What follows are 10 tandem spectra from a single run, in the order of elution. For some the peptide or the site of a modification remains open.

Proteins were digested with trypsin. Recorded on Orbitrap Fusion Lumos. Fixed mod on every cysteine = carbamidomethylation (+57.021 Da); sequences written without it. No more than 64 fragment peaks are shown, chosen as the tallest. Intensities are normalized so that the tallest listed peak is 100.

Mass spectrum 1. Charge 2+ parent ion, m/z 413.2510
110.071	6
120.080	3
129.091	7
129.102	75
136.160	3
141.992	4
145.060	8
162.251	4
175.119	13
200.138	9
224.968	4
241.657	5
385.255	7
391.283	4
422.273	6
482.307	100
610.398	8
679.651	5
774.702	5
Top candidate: SGAKPPLR - 0.90
Chemical formula: C36H64N12O10
Calculated mass: 824.4868 Da
Mass error: +0.7 ppm
Order not fixed by the main ion series: S1-G2, P6-L7
Fragment assignments: y1 175.119 | y3 385.255 | y4 482.307 | y4^2 241.657 | y5 610.398 | b2 145.060 | internal AK 200.138

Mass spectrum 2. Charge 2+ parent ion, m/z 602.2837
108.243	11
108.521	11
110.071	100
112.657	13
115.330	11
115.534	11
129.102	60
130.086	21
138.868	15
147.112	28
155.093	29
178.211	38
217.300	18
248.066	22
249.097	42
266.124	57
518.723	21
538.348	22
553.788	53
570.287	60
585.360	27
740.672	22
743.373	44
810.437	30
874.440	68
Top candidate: no peptide assigned

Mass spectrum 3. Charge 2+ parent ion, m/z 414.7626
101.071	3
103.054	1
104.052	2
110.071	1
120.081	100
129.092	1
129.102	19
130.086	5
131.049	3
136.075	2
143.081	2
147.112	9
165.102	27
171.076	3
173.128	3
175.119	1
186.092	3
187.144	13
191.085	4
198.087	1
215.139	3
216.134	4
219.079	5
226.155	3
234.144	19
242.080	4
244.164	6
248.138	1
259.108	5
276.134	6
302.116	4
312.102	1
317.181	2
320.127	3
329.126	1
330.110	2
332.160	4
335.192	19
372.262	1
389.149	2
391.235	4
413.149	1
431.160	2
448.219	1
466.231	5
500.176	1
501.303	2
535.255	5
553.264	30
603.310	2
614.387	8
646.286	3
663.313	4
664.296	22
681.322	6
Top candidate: TLLEKPK - 0.90
Chemical formula: C38H69N9O11
Calculated mass: 827.5117 Da
Mass error: -1.2 ppm
Order not fixed by the main ion series: T1-L2
Fragment assignments: y1 147.112 | y2 244.164 | y3 372.262 | y4 501.303 | y5 614.387 | b2 215.139 | y1-H2O 129.102 | y1-NH3 130.086 | y2-H2O 226.155 | a2 187.144

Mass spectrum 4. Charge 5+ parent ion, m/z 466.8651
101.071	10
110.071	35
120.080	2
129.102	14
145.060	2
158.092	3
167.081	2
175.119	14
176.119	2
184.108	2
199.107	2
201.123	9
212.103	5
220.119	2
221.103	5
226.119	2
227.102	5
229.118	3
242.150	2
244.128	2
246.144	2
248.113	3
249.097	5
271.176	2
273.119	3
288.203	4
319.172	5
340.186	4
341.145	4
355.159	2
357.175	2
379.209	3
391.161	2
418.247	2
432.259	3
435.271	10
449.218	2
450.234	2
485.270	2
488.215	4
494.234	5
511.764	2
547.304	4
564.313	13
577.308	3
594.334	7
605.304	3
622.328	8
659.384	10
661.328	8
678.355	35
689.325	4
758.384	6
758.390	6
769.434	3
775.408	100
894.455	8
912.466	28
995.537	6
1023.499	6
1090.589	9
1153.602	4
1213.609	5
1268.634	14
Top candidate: no confident match

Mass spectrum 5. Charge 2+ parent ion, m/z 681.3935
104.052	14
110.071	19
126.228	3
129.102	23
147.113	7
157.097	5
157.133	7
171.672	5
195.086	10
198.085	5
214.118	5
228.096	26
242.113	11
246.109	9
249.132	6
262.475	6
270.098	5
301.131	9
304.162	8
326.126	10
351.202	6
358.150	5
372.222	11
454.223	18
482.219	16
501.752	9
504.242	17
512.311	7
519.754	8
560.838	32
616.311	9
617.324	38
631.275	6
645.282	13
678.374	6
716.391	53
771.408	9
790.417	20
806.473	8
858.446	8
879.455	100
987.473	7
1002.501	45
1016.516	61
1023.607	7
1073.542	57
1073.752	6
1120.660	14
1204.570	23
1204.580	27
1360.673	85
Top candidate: unidentified

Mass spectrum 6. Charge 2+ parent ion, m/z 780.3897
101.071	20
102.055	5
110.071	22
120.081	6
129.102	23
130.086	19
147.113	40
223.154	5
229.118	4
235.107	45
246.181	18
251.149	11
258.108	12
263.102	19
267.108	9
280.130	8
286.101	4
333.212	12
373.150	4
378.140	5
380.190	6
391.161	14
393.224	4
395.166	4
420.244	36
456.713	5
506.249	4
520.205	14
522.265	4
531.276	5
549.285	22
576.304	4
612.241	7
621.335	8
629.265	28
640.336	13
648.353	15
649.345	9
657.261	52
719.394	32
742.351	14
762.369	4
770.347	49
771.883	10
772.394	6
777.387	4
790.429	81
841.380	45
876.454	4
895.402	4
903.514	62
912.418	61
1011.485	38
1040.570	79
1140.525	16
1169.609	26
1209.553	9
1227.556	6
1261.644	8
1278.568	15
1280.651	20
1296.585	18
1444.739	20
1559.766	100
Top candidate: unidentified

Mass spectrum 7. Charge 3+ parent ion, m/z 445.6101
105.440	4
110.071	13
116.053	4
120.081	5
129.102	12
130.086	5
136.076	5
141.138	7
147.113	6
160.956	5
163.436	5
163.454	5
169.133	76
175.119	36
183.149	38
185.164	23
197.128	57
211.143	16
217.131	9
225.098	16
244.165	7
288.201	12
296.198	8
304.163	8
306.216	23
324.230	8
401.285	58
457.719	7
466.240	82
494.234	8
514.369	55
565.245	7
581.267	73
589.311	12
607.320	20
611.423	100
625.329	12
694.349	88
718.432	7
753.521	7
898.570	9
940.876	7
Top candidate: VISHTSVPLLLR - 0.99
Chemical formula: C61H107N17O16
Calculated mass: 1333.8082 Da
Mass error: +0.2 ppm
Order not fixed by the main ion series: V1-H4, T5-S6
Fragment assignments: y1 175.119 | y2 288.201 | y3 401.285 | y4 514.369 | y5 611.423 | y5^2 306.216 | y8 898.570 | b6 625.329 | b6-H2O 607.320 | b6-H2O^2 304.163 | a2 185.164 | internal PLL 324.230 | Imm-H 110.071

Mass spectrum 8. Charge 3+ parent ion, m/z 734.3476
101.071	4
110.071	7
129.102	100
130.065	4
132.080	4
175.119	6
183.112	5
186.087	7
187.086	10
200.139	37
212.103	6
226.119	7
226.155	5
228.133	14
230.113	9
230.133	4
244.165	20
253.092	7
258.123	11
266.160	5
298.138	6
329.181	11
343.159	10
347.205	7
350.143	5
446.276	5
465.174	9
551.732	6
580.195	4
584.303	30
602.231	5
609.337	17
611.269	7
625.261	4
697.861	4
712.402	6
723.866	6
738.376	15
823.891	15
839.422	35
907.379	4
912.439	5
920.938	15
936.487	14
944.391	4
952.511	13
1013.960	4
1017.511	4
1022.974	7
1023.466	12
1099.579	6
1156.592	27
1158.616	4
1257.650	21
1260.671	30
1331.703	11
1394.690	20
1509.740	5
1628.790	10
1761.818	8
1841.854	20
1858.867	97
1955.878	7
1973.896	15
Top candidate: not identified

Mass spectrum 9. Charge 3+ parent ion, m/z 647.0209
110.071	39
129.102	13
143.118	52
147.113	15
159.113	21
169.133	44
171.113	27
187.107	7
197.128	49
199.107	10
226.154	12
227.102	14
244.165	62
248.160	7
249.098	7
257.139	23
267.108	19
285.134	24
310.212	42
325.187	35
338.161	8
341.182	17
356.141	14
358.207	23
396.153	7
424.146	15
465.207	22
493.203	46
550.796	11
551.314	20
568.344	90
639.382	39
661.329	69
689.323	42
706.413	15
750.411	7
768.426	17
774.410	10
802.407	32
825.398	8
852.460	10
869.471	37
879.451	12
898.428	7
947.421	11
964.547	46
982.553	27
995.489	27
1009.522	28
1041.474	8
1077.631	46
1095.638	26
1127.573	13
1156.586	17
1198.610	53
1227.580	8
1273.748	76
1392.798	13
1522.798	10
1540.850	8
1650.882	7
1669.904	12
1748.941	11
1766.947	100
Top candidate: unidentified

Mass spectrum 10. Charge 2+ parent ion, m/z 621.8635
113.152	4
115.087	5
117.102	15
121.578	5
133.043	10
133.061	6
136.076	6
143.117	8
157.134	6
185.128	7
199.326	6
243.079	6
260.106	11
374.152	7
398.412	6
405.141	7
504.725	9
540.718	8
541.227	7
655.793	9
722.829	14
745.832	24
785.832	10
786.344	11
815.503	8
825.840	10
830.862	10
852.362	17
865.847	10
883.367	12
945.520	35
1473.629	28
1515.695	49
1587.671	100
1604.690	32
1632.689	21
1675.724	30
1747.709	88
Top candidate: not identified